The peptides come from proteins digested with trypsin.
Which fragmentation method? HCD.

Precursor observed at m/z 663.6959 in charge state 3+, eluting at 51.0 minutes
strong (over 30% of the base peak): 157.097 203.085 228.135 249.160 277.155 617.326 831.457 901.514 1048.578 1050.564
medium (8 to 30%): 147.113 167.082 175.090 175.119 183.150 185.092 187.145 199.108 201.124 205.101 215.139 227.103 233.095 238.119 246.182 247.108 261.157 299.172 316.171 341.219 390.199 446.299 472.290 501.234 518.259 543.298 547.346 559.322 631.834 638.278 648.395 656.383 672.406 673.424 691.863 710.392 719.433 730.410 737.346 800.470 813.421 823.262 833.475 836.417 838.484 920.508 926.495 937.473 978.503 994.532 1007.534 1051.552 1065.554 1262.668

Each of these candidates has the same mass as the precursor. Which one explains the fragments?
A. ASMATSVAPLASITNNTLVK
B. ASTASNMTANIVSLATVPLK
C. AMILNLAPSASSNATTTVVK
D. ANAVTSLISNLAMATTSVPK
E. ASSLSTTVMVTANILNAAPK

It's C: AMILNLAPSASSNATTTVVK. Looking at matched b and y ions, we get 2 for A, 1 for B, 15 for C, 1 for D and 1 for E.

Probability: 99%
Identified fragments:
147.113 y1
175.090 a2
203.085 b2
215.139 y4-17^2
246.182 y2
299.172 int. NLA
316.171 b3
341.219 int. ILN
446.299 y4
543.298 b5
547.346 y5
631.834 y13^2
648.395 y6
656.383 b6
710.392 b7-17
719.433 y7
833.475 y8
920.508 y9
1007.534 y10
1262.668 y13
Looks chimeric with: TMEGDC(cam)EVAYTIVQEGGK, charge 3, m/z 662.97; its peaks: b2 233.095, y3 261.157, y4 390.199, y5 518.259, y6 617.326, y7 730.410, b7 823.262, y8 831.457, y10 1065.554